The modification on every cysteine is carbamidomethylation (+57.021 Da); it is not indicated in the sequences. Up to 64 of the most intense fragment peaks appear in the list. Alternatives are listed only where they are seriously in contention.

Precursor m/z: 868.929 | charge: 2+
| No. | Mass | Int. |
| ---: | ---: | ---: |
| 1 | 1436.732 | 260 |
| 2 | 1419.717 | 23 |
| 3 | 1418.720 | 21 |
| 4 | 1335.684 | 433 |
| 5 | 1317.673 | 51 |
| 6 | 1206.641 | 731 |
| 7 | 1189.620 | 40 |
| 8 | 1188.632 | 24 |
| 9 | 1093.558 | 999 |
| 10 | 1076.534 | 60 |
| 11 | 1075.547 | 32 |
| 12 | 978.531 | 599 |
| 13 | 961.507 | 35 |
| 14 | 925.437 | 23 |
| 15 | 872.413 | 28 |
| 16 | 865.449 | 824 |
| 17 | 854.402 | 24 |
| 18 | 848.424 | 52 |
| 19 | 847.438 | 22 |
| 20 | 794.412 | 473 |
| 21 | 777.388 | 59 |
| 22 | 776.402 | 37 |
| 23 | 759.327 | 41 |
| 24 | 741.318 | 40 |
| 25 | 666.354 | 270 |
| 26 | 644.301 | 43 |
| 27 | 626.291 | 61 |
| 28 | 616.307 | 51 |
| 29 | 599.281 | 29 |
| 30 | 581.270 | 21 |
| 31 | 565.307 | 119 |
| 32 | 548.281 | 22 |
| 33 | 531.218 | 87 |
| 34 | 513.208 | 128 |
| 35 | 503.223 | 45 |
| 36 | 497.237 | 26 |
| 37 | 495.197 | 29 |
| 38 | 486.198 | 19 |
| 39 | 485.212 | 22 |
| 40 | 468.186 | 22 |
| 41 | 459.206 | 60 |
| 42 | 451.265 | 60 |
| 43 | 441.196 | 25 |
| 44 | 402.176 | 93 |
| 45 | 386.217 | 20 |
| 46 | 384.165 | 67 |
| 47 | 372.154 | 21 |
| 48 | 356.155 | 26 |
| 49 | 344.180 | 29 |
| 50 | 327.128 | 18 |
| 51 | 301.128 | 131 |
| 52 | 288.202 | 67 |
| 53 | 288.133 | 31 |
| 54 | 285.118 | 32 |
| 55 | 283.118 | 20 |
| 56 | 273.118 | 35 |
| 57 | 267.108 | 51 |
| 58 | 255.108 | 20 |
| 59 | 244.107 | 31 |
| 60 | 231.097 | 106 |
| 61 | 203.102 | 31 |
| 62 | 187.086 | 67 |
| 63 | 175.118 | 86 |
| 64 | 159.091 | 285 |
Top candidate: GGWTELDLAQTNYLR
Match probability: 0.99
Modified residues: none | Elemental formula: C77H117N21O25 | Theoretical neutral mass: 1735.8529 Da | Backbone bonds with an ion: 12 of 14 | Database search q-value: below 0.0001
Fragment assignments: 175.118: y1; 288.202: y2; 451.265: y3; 565.307: y4; 666.354: y5; 794.412: y6; 865.449: y7; 978.531: y8; 1093.558: y9; 1206.641: y10; 1335.684: y11; 1436.732: y12; 301.128: b3; 402.176: b4; 531.218: b5; 644.301: b6; 759.327: b7; 872.413: b8; 548.281: y4-17; 776.402: y6-18; 777.388: y6-17; 847.438: y7-18; 848.424: y7-17; 961.507: y8-17; 1075.547: y9-18; 1076.534: y9-17; 1188.632: y10-18; 1189.620: y10-17; 1317.673: y11-18; 1418.720: y12-18; 1419.717: y12-17; 283.118: b3-18; 384.165: b4-18; 513.208: b5-18; 626.291: b6-18; 741.318: b7-18; 854.402: b8-18; 925.437: b9-18; 503.223: a5; 616.307: a6; 203.102: int(TE-28); 231.097: int(TE); 244.107: int(GW); 288.133: int(WT); 344.180: int(TEL); 459.206: int(TELD); 159.091: imm W

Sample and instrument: The enzyme used for digestion was trypsin. Instrument used: Orbitrap Fusion Lumos. Fragmentation used: HCD.